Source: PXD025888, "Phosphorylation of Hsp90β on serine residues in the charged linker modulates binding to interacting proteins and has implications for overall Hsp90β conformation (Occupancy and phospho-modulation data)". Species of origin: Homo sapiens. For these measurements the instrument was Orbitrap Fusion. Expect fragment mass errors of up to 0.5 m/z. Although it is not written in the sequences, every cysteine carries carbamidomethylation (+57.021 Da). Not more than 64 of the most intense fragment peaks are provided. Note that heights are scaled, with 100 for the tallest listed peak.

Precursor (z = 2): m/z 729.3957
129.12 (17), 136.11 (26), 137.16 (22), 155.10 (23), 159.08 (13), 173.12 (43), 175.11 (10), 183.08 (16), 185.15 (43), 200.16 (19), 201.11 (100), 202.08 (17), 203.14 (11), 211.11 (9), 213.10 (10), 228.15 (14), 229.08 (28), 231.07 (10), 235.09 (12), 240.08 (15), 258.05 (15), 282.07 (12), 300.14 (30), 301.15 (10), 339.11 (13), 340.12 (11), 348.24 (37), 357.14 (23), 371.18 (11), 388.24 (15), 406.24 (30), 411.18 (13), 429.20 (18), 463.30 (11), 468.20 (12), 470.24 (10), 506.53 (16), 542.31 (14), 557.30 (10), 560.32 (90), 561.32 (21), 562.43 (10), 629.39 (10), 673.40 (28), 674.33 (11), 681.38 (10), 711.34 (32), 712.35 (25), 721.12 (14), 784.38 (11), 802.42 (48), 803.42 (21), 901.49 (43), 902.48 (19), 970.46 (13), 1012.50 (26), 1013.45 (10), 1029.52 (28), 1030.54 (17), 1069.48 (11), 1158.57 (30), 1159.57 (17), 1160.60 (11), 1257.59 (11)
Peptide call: AEVEQVELPDGK[Label:13C(6)15N(2)]K[Label:13C(6)15N(2)]
Match confidence: 0.99
PTMs: a heavy SILAC label on K12 and a heavy SILAC label on K13 | Formula: C50[13C]12H104N12[15N]4O23 | Precursor mass error: +1.7 ppm | Intensity explained: 57% | Cleavages seen: 10 of 12 | Taxon: Homo sapiens
Fragment annotation: y1 at 155.10 | a2 at 173.12 | b2-H2O at 183.08 | b2 at 201.11 | b3-H2O at 282.07 | b3 at 300.14 | y3 at 348.24 | b4-H2O at 411.18 | b4 at 429.20 | y4 at 463.30 | y5-H2O at 542.31 | b5 at 557.30 | y5 at 560.32 | y5+i at 561.32 | y11^2 at 629.39 | y6 at 673.40 | y6+i at 674.33 | y7-H2O at 784.38 | y7 at 802.42 | y7+i at 803.42 | y8 at 901.49 | y8+i at 902.48 | y9-NH3 at 1012.50 | y9-NH3+i at 1013.45 | y9 at 1029.52 | y9+i at 1030.54 | y10 at 1158.57 | y10+i at 1159.57 | y11 at 1257.59